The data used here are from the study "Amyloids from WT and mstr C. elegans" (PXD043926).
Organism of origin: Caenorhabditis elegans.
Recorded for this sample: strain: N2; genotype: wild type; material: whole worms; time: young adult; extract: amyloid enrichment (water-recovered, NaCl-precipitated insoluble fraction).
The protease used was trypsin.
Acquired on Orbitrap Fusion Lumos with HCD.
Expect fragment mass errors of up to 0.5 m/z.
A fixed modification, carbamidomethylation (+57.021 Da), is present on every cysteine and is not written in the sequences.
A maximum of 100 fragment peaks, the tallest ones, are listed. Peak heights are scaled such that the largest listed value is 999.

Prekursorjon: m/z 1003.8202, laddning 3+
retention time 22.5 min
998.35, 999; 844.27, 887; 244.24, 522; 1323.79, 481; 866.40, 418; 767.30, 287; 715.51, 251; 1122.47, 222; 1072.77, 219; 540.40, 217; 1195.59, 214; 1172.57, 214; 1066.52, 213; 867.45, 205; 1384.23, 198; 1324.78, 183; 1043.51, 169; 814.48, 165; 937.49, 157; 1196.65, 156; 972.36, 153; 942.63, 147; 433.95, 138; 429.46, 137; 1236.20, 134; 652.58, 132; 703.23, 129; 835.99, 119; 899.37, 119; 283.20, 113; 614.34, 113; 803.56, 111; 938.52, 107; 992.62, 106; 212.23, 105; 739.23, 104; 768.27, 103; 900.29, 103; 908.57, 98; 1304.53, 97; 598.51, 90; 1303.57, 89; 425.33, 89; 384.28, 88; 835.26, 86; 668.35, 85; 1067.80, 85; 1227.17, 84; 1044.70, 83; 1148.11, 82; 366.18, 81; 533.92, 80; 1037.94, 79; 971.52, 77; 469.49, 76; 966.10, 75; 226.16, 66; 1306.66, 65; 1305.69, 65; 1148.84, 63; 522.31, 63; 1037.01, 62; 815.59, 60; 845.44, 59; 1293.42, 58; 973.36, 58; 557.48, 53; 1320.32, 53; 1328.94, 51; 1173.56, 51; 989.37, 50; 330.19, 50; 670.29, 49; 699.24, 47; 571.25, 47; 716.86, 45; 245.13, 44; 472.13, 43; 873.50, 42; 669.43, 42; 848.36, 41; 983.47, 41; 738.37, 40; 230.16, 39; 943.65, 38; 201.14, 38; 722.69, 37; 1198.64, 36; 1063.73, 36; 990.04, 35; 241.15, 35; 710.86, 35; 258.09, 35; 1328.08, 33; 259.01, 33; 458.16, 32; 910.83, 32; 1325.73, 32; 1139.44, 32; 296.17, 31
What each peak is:
244.24 y2 +PK
429.46 y4 +GQ
557.48 y5 +Q
614.34 y6 +G
715.51 y7 +T
814.48 y8 +V
942.63 y9 +K
1043.51 y10 +T
1172.57 y11 +E
1303.57 y12 +M
652.58 y12++
738.37 y14++ +AT
844.27 y16++ +PN
972.36 y18++ +EQ
1037.01 y19++ +E
1072.77 y20++ +A
1122.47 y21++ +V
1293.42 y24++ +DQV
296.17 b3 +PPT
425.33 b4 +E
668.35 b6 +DQ
767.30 b7 +V
866.40 b8 +V
433.95 b8++
937.49 b9 +A
1066.52 b10 +E
1195.59 b11 +E
1323.79 b12 +Q
803.56 b15++ +PNA
1148.11 b21++
1198.64 b22++ +T
226.16 y2-H2O
848.36 b8-H2O
1306.66 b12-NH3
540.40 b5 or y5-NH3
669.43 b6 isotope
768.27 b7 isotope
815.59 y8 isotope
867.45 b8 isotope
938.52 b9 isotope
943.65 y9 isotope
1044.70 y10 isotope
1173.56 y11 isotope
1196.65 b11 isotope
1324.78 b12 isotope
Putative peptide: PPTEDQVVAEEQPNATMETKVTGQGQPK (confidence 99%)
Modified residues: none; Formula: C126H205N35O48S; Theoretical neutral mass: 3008.4397 Da; Mass error: -0.3 ppm; Bond coverage: 21 of 27; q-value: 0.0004; Protein: Isoform b of Protein unc-87 (unc-87, P37806-2); Protein's organism: Caenorhabditis elegans; Measured neutral mass: 3008.439 Da; Order not shown by the fragments: P1-T3, D5-Q6, P13-N14, G25-Q26, P27-K28